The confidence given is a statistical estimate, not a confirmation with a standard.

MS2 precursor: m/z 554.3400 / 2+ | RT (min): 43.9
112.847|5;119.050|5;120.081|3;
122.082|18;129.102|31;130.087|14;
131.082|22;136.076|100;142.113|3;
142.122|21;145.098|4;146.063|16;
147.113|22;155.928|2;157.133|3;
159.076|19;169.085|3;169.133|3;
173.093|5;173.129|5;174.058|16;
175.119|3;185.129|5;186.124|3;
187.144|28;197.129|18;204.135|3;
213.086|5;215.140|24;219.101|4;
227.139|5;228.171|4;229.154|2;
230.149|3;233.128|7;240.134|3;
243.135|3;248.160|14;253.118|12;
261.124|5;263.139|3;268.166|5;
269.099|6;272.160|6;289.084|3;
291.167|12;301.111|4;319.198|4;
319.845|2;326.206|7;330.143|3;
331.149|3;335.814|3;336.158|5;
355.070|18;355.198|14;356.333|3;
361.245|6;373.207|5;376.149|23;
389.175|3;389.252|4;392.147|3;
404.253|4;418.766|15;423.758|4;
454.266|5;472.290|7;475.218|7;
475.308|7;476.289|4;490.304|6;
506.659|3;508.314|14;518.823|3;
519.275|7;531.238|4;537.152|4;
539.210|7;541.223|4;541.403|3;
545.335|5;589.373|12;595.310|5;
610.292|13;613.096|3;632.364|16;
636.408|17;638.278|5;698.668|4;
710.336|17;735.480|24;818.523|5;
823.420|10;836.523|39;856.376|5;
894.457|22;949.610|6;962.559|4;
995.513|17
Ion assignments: imm F (120.081), y1-H2O (129.102), y1-NH3 (130.087), a2 (131.082), y1 (147.113), b2 (159.076), y2-H2O (230.149), y2 (248.160), b3 (272.160), b4-H2O (355.198), y3 (361.245), b4 (373.207), internal KFL (389.252), y7(2+) (418.766), b5-H2O (454.266), b9-H2O(2+) (472.290), y8(2+) (475.308), internal TVKF (476.289), y4-H2O (490.304), y4 (508.314), parent-H2O(2+) (545.335), y5 (636.408), y6 (735.480), y7 (836.523), y8 (949.610)
Proposed sequence: SALTVKFLTK [0.99]
Mods: none | Calculated monoisotopic mass: 1106.6699 Da | Precursor error: -4.1 ppm | Explained intensity: 33% | Observed mass: 1106.665 Da

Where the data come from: Material from Homo sapiens was analysed. Digestion was done with trypsin. Frag. method: HCD.